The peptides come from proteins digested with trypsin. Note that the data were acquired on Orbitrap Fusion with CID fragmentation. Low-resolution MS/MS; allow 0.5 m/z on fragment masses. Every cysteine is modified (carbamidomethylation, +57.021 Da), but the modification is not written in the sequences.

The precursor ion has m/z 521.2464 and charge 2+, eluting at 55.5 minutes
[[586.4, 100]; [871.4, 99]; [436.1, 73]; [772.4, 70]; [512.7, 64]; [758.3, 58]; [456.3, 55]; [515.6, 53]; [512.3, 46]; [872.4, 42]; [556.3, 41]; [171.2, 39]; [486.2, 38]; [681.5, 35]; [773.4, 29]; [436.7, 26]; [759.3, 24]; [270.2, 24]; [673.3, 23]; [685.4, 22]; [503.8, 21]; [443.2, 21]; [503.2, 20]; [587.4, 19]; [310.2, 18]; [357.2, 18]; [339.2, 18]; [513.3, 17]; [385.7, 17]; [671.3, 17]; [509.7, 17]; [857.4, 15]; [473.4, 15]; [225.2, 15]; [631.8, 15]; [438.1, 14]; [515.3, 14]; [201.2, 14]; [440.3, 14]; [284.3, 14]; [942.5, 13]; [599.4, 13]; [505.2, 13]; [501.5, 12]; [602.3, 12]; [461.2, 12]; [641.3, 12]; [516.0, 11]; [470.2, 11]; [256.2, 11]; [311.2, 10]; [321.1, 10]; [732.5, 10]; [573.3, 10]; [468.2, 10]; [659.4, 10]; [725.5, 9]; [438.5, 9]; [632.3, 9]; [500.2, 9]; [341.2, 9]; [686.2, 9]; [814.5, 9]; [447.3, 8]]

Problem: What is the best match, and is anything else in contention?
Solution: VAISDMDYK
Confidence: 0.99

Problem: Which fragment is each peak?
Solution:
171.2: b2
256.2: a3
284.3: b3
310.2: y2
436.1: y7++
468.2: b5-H2O
486.2: b5
512.7: p-H2O++
556.3: y4
599.4: b6-H2O
671.3: y5
732.5: b7
758.3: y6
759.3: y6 iso1
871.4: y7
872.4: y7 iso1
942.5: y8

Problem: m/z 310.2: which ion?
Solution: m/z 310.2 is labelled y2, which refers to the last 2 residues (YK), charge 1+.